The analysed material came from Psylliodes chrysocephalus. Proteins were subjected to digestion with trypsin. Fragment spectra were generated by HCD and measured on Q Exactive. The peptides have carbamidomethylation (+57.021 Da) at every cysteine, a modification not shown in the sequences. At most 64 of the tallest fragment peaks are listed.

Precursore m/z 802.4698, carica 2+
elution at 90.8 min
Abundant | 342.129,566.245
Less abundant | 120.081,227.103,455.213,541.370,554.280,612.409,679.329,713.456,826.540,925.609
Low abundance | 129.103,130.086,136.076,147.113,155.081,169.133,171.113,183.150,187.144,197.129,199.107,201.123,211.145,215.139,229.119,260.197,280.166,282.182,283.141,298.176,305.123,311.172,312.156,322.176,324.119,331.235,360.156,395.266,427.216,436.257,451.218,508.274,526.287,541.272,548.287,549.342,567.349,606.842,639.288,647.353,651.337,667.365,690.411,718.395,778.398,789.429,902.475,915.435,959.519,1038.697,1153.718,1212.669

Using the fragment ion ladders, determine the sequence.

Neutral precursor mass: 1602.925 Da, from m/z 802.4698 at charge 2+.

From the C-terminus, the y series, with water plus one proton (19.018) as its origin:
y1 147.113: +128.095 = K
y2 260.197: +113.084 = L/I
y3 331.235: +71.038 = A
y5 541.370: +210.135 = a gap consistent with L/I + P
y6 612.409: +71.039 = A
y7 713.456: +101.047 = T
y8 826.540: +113.084 = L/I
y9 925.609: +99.069 = V
y10 1038.697: +113.088 = L/I
y11 1153.718: +115.021 = D
End of the y ladder to MH+: 450.21 = unidentified residues

b-ion series, N-terminus onward, starting at 1.007 (a proton):
b(n) 322.176: +321.169 = unidentified residues
b(n) 451.218: +129.042 = E
b(n) 566.245: +115.027 = D
b(n) 679.329: +113.084 = L/I
b(n) 778.398: +99.069 = V

Partial sequence: <321.169>EDLVLTA<210.135>ALK. Each L may be isoleucine.

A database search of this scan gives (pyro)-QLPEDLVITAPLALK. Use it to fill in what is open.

The gap of 321.169 is (pyro)-QLP, calculated 321.169.
The gap of 210.135 is PL, calculated 210.137.
Peptide mass: 1602.923 Da (calculated).

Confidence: secure
Identified fragments:
y1-H2O	129.103
y1-NH3	130.086
y1	147.113
internal LP-CO	183.150
internal IT-CO	187.144
a2	197.129
internal PE-CO	199.107
internal DL-CO	201.123
internal LP	211.145
internal IT	215.139
internal PE	227.103
internal DL	229.119
y2	260.197
internal APL	282.182
b3	322.176
internal PED-H2O	324.119
y3	331.235
internal PED	342.129
internal PLAL	395.266
b4	451.218
internal LPED	455.213
y5	541.370
internal PEDLV	554.280
b5	566.245
y6	612.409
a6	651.337
internal PEDLVI	667.365
b6	679.329
y13++	690.411
y7	713.456
b7	778.398
y8	826.540
y9	925.609
y10	1038.697
y11	1153.718